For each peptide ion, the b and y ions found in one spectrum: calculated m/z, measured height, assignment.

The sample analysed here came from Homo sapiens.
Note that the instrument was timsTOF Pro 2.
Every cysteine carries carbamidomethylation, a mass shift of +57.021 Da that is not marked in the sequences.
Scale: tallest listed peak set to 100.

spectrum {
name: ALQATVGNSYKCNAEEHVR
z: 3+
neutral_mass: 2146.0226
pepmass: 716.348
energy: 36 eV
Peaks
485.27 41 = b5; 641.36 49 = b7; 782.35 59 = y13²⁺; 854.41 28 = y7; 882.41 70 = y15²⁺; 917.93 100 = y16²⁺; 981.96 31 = y17²⁺; 1014.44 14 = y8
}

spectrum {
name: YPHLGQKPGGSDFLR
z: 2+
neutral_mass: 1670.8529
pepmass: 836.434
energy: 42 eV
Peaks
398.18 100 = b3; 435.27 36 = y3; 511.27 46 = b4; 568.29 29 = b5; 637.33 43 = y5; 696.35 33 = b6; 751.37 25 = y7; 824.44 34 = b7;
848.43 42 = y8; 976.52 36 = y9; 978.52 21 = b9; 1104.58 21 = y10; 1161.60 23 = y11; 1237.60 34 = b12; 1274.69 33 = y12; 1497.75 14 = b14
}

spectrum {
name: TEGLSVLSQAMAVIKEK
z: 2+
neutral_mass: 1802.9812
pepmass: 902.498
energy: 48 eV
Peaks
401.20 37 = b4; 404.25 49 = y3; 488.24 54 = b5; 517.33 65 = y4; 587.30 55 = b6; 616.40 63 = y5; 818.48 100 = y7; 889.52 73 = y8;
1017.58 10 = y9; 1104.61 24 = y10; 1217.69 84 = y11; 1316.76 46 = y12; 1403.79 69 = y13
}

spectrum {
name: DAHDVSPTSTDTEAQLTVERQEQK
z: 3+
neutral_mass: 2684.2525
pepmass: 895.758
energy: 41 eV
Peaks
324.13 48 = b3; 439.16 88 = b4; 538.23 56 = b5; 625.26 88 = b6; 778.33 100 = b15²⁺; 916.48 60 = y7; 982.48 83 = y17²⁺; 1074.52 48 = y19²⁺
}

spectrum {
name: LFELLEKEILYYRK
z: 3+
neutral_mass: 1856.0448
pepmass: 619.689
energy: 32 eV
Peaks
261.16 37 = b2; 303.21 25 = y2; 315.17 4 = y4²⁺; 371.72 43 = y5²⁺; 390.20 38 = b3; 466.28 23 = y3; 503.29 37 = b4; 616.37 18 = b5;
621.35 27 = y9²⁺; 629.34 51 = y4; 677.89 50 = y10²⁺; 734.43 69 = y11²⁺; 742.42 42 = y5; 798.95 100 = y12²⁺; 855.51 4 = y6; 872.49 42 = y13²⁺;
873.51 63 = b7; 984.55 26 = y7; 1002.55 10 = b8; 1112.65 4 = y8; 1115.63 28 = b9; 1228.72 23 = b10; 1241.69 23 = y9
}

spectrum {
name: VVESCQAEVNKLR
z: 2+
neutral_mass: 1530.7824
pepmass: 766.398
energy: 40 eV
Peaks
416.30 37 = y3; 530.34 100 = y4; 575.25 49 = b5; 629.41 61 = y5; 703.31 71 = b6; 758.45 81 = y6; 774.35 34 = b7; 829.49 37 = y7;
903.39 53 = b8; 957.55 60 = y8; 1002.46 42 = b9; 1116.50 73 = b10; 1117.58 46 = y9; 1204.61 42 = y10; 1333.65 69 = y11
}

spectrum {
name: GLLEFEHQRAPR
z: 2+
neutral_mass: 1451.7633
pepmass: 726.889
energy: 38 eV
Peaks
343.21 100 = y3; 764.43 29 = y6; 893.47 81 = y7; 954.47 33 = b8; 1110.57 45 = b9; 1169.58 22 = y9; 1181.61 72 = b10
}

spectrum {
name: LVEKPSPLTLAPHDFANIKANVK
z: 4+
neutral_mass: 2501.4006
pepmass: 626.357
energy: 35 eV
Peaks
360.22 72 = y3; 393.75 38 = y7²⁺; 429.26 54 = y8²⁺; 431.26 55 = y4; 470.30 36 = b4; 502.80 49 = y9²⁺; 559.36 38 = y5; 560.31 55 = y10²⁺;
628.84 75 = y11²⁺; 654.38 39 = b6; 672.44 27 = y6; 677.37 100 = y12²⁺; 712.89 41 = y13²⁺; 769.43 52 = y14²⁺; 786.48 25 = y7; 819.95 25 = y15²⁺;
857.52 37 = y8; 864.52 37 = b8; 876.49 49 = y16²⁺; 925.02 77 = y17²⁺; 965.57 19 = b9; 968.54 56 = y18²⁺; 1004.59 31 = y9; 1017.06 77 = y19²⁺;
1078.65 7 = b10; 1119.62 38 = y10; 1149.69 48 = b11; 1256.67 15 = y11
}

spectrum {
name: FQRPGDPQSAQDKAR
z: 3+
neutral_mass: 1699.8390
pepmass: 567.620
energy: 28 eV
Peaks
276.13 37 = b2; 374.25 42 = y3; 399.70 61 = b7²⁺; 432.24 42 = b3; 463.73 54 = b8²⁺; 489.28 45 = y4; 500.76 83 = y9²⁺; 507.24 61 = b9²⁺;
617.34 72 = y5; 688.37 20 = y6; 701.34 35 = b6; 713.36 100 = y13²⁺; 763.87 34 = b14²⁺; 775.41 62 = y7; 777.39 25 = y14²⁺; 798.39 38 = b7;
903.46 39 = y8; 926.45 41 = b8; 1000.52 27 = y9; 1084.52 39 = b10; 1327.60 6 = b12
}

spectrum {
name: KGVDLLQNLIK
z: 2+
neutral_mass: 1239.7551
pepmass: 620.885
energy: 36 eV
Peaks
260.20 75 = y2; 400.22 71 = b4; 487.32 69 = y4; 513.30 79 = b5; 615.38 48 = y5; 626.39 78 = b6; 728.47 100 = y6; 754.45 62 = b7;
841.55 80 = y7; 868.49 58 = b8; 956.58 55 = y8; 981.57 39 = b9; 1094.66 47 = b10; 1112.67 44 = y10
}

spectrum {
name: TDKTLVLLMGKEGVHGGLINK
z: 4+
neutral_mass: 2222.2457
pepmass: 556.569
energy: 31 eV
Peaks
345.18 36 = b3; 374.24 46 = y3; 446.22 29 = b4; 487.32 44 = y4; 544.35 42 = y5; 559.31 34 = b5; 576.33 42 = y11²⁺; 601.37 62 = y6;
604.84 60 = y12²⁺; 658.38 58 = b6; 670.36 71 = y13²⁺; 693.89 45 = b13²⁺; 726.90 100 = y14²⁺; 738.43 23 = y7; 771.46 64 = b7; 783.45 60 = y15²⁺;
837.49 30 = y8; 884.55 72 = b8; 894.52 32 = y9; 1023.56 34 = y10; 1329.74 33 = b12
}

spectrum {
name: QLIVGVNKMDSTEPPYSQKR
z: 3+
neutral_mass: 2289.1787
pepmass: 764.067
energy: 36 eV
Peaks
242.15 23 = b2; 303.21 66 = y2; 355.23 57 = b3; 389.71 67 = y6²⁺; 438.24 47 = y7²⁺; 454.30 26 = b4; 502.76 38 = y8²⁺; 511.32 37 = b5;
518.30 46 = y4; 549.80 66 = b10²⁺; 553.29 40 = y9²⁺; 593.32 39 = b11²⁺; 596.80 46 = y10²⁺; 610.39 14 = b6; 681.37 35 = y5; 708.36 63 = b13²⁺;
724.44 25 = b7; 756.89 14 = b14²⁺; 778.42 58 = y6; 840.90 31 = y14²⁺; 875.47 72 = y7; 890.44 43 = y15²⁺; 918.95 27 = y16²⁺; 968.48 60 = y17²⁺;
983.57 14 = b9; 1004.52 54 = y8; 1025.03 100 = y18²⁺; 1081.57 55 = y19²⁺; 1105.56 7 = y9; 1185.63 25 = b11; 1192.60 46 = y10; 1286.68 34 = b12;
1307.62 27 = y11; 1415.72 30 = b13; 1438.66 35 = y12
}